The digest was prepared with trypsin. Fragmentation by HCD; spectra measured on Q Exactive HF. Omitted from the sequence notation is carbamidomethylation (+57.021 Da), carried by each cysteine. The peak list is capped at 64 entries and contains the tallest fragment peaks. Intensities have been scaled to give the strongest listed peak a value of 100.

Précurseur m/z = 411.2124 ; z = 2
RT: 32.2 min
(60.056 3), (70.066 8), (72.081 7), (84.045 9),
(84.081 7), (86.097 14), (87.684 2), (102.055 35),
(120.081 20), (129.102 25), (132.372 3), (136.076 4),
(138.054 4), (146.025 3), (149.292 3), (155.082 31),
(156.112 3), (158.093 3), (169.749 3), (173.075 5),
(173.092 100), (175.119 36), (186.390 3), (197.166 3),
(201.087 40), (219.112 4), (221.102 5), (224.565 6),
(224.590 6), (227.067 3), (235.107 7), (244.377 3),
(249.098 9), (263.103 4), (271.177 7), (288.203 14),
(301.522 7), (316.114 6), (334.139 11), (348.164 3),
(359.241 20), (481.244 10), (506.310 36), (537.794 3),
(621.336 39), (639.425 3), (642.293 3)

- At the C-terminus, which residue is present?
  R = arginine.

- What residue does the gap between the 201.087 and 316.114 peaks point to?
  With a residue mass of 115.027, aspartate (D) matches the gap of 115.027.

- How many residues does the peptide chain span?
  Length: 7 residues.

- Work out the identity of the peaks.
  175.119 y1 +R, 288.203 y2 +L, 359.241 y3 +A, 506.310 y4 +F, 621.336 y5 +D, 201.087 b2 +AE, 316.114 b3 +D, 158.093 y1-17, 271.177 y2-17, 173.092 a2, 219.112 internal FA, 235.107 internal DF-28, 263.103 internal DF, 334.139 internal DFA, 84.045 immonium E-18, 86.097 immonium L/I, 102.055 immonium E, 120.081 immonium F

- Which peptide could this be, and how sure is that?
  - AEDFALR [0.99]